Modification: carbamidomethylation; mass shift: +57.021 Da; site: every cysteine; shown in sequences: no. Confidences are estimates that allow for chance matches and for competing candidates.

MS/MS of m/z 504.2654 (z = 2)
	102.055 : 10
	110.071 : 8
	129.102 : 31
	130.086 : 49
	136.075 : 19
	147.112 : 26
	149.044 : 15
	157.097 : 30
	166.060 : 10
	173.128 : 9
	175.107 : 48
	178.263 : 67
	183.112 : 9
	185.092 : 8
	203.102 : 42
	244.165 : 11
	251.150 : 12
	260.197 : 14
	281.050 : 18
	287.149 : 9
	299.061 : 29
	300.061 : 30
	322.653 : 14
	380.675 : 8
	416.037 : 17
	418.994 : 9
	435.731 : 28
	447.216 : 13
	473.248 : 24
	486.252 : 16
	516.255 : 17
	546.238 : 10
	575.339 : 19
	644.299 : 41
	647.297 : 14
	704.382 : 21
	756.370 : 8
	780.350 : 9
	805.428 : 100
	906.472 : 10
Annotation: 147.11: y_1 | 260.20: y_2 | 575.34: y_5 | 704.38: y_6 | 805.43: y_7 | 906.47: y_8 | 203.10: b_2 | 129.10: y_1-H2O | 130.09: y_1-NH3 | 185.09: b_2-H2O | 175.11: a_2 | 102.06: Imm-E
Candidate: TTTESEVIK 99%
Monoisotopic mass: 1006.5183 Da
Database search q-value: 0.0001
Observed mass: 1006.516 Da
Stretches of unproven order: S5-V7

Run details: Experimental condition: organism: Papio (baboon). Proteolysis: trypsin. Setup: Orbitrap Fusion Lumos, HCD.